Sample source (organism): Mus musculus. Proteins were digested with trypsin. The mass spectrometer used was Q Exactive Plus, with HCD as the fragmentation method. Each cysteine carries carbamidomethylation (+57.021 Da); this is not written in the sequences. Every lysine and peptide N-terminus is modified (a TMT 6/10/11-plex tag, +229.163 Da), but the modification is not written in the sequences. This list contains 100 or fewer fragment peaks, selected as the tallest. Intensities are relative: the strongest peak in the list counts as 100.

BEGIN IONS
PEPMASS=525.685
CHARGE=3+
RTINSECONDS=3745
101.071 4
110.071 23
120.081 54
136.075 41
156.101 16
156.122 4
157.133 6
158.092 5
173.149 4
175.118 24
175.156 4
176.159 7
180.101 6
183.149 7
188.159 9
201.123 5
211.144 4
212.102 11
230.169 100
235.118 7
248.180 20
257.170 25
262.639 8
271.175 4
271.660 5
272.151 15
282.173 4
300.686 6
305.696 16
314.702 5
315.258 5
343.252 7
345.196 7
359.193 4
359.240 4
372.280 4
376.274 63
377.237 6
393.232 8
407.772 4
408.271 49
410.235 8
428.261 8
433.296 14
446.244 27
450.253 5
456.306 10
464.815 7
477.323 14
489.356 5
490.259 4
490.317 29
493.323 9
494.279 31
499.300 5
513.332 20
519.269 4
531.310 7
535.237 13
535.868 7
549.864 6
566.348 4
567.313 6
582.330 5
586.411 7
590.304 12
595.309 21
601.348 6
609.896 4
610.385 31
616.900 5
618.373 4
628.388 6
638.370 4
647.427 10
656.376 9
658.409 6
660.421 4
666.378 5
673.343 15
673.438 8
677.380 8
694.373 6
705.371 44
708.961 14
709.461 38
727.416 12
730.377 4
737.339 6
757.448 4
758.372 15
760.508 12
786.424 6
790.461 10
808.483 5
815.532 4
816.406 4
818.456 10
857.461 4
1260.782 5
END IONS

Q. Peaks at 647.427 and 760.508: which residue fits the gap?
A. Gap 113.081: leucine or isoleucine (L/I), residue mass 113.084.

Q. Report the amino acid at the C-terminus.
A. The residue is lysine (K).

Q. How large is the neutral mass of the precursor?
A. A neutral mass of 1574.033 Da follows from (m/z − 1.00728) × 3.

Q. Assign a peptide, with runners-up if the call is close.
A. LKDLGITK (confidence 99%)

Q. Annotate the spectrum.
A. 230.169 intact tag, 315.258 a1, 343.252 b1, 376.274 y1, 408.271 b3^2, 456.306 b4-17^2, 464.815 b4^2, 477.323 y2, 493.323 b5^2, 549.864 b6^2, 616.900 y7^2, 647.427 y4, 760.508 y5, 815.532 b3

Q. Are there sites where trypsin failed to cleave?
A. 1 left uncut: after K2.

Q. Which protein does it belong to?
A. Xaa-Pro aminopeptidase 3 (Xpnpep3, B7ZMP1), residues 396 to 403.

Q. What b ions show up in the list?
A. b1, b3, b4, b5 and b6.

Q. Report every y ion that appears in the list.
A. y1, y2, y4, y5 and y7.